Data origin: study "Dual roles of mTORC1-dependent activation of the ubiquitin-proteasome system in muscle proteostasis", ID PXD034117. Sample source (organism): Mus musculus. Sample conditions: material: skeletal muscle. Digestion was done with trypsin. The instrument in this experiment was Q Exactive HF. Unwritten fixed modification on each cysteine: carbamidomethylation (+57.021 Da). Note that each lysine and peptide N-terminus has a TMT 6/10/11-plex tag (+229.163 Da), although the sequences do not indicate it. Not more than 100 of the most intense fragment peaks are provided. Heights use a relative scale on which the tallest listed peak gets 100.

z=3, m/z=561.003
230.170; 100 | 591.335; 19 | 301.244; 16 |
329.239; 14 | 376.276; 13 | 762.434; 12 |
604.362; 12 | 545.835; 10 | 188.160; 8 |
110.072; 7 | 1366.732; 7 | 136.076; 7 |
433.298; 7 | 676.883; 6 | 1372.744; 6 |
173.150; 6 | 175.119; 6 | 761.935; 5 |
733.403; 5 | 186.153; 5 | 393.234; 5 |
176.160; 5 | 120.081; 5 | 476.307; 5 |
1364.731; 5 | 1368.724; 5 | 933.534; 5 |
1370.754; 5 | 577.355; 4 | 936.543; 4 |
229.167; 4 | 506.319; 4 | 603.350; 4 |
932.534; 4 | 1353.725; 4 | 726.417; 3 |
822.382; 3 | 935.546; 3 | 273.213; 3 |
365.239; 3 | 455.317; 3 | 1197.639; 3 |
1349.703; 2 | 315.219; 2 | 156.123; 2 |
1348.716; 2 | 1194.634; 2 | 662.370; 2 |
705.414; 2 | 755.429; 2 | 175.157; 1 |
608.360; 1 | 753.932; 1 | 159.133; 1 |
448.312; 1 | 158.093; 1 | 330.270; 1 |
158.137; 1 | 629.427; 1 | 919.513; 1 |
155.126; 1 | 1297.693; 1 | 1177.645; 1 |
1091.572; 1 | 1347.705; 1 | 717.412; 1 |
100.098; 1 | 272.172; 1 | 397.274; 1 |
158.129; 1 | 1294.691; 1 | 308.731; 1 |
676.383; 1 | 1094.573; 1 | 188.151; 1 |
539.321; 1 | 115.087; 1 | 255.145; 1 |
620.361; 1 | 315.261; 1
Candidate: VFDKEGNGK
How sure: almost certain
Mods: only the fixed ones | Elemental formula: C67[13C]12H128N15[15N]3O21 | Theoretical neutral mass: 1679.9815 Da | Matched intensity: 54% | Bond coverage: 7 of 8 | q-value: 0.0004 | Source protein: Myosin light chain 6B (Myl6b, Q8CI43) | Residues: 151-159 | Taxon: Mus musculus | Precursor neutral mass: 1679.987 Da | Residues whose order the peaks leave open: G6-N7
Ions assigned: 376.276 -> y1, 433.298 -> y2, 604.362 -> y4, 733.403 -> y5, 545.835 -> y6^2+, 603.350 -> y7^2+, 676.883 -> y8^2+, 329.239 -> b1, 476.307 -> b2, 591.335 -> b3, 539.321 -> b5^2+, 301.244 -> a1, 448.312 -> a2, 620.361 -> FDK internal, 120.081 -> imm. F, 230.170 -> intact tag